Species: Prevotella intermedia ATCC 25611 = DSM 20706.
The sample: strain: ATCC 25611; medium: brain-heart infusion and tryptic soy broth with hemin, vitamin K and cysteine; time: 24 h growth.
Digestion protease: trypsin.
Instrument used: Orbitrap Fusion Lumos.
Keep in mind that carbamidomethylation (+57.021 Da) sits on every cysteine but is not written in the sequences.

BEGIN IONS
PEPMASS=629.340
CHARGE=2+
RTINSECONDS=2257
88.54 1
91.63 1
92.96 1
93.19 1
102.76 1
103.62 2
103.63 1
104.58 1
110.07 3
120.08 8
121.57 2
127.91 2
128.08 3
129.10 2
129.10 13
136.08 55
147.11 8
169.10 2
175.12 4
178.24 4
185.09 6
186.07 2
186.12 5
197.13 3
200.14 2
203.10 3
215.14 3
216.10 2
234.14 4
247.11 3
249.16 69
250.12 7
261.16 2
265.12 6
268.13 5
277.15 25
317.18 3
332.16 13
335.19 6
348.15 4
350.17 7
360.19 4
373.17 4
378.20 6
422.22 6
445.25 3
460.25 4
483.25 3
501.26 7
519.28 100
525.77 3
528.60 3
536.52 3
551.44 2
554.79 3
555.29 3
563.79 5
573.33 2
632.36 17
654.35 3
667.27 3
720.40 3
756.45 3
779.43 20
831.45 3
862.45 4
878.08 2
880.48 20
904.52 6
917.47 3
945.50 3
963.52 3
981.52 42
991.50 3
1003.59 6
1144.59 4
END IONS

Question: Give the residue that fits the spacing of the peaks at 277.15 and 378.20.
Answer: The residue mass of threonine (T) is 101.05, which matches the gap of 101.05.

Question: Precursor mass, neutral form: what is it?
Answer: Subtract 1.00728 from the m/z and multiply the result by 2: 1256.665 Da.

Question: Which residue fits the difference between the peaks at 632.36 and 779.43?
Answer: The spacing of 147.07 matches phenylalanine (F), whose residue mass is 147.07.

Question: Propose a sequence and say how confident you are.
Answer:
  LYTTFIPSTSK, probability 99%

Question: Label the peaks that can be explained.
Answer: y5 at 519.28; a2 at 249.16; imm. Y at 136.08; y9 at 981.52; b2 at 277.15; y7 at 779.43; y8 at 880.48; y6 at 632.36; y1-H2O at 129.10; internal TTF-H2O at 332.16; y1 at 147.11; imm. F at 120.08; internal TTF at 350.17; y5-H2O at 501.26; internal YT at 265.12; internal PS at 185.09; y3 at 335.19; y4 at 422.22; b3 at 378.20; y10-H2O++ at 563.79; b3-H2O at 360.19; y10 at 1144.59; y2 at 234.14; internal PSTS at 373.17; internal TT at 203.10; internal FIPS at 445.25; y9-H2O at 963.52; y3-H2O at 317.18; internal YT-H2O at 247.11; internal FI at 261.16